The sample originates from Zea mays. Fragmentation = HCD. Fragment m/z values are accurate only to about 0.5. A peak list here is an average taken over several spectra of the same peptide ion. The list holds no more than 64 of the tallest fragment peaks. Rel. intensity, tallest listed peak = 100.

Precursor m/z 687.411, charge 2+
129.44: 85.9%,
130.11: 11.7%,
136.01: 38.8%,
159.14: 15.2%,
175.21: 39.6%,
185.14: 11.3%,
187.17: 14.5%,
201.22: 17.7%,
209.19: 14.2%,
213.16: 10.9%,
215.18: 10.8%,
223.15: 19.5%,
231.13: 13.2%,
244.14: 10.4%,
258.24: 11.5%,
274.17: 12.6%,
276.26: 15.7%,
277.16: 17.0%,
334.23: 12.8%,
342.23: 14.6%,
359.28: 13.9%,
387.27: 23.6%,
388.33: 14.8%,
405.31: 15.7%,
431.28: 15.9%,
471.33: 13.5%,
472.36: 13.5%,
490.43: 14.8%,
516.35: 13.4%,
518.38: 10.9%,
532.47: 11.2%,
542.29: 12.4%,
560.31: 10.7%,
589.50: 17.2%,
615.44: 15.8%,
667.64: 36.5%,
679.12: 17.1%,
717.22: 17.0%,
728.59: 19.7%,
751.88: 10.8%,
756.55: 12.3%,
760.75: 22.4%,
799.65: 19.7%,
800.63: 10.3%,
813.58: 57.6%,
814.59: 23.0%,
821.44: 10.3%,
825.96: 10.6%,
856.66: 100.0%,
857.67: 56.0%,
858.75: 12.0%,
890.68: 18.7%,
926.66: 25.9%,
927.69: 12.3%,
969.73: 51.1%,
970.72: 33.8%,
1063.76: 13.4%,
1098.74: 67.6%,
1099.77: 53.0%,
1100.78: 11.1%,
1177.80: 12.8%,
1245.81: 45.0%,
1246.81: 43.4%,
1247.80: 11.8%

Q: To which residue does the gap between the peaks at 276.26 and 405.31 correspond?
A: Taking the difference yields 129.05, in agreement with glutamate (E), residue mass 129.04.

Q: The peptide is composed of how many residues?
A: Peptide length = 12 residues.

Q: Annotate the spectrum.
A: 175.21 is y(1) | 274.17 is y(2) | 516.35 is y(4) | 615.44 is y(5) | 728.59 is y(6) | 799.65 is y(7) | 856.66 is y(8) | 969.73 is y(9) | 1098.74 is y(10) | 1245.81 is y(11) | 276.26 is b(2) | 405.31 is b(3) | 518.38 is b(4) | 258.24 is b(2)-H2O | 490.43 is a(4) | 387.27 is b(3)-H2O or y(3) | 800.63 is y(7) 13C | 857.67 is y(8) 13C | 970.72 is y(9) 13C | 1099.77 is y(10) 13C | 1246.81 is y(11) 13C

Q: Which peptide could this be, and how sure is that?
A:
1. KFEIGALVELVR, probability 99%

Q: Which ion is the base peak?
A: Ion: y(8). m/z: 856.66. Corresponds to the last 8 residues (GALVELVR), charge 1+.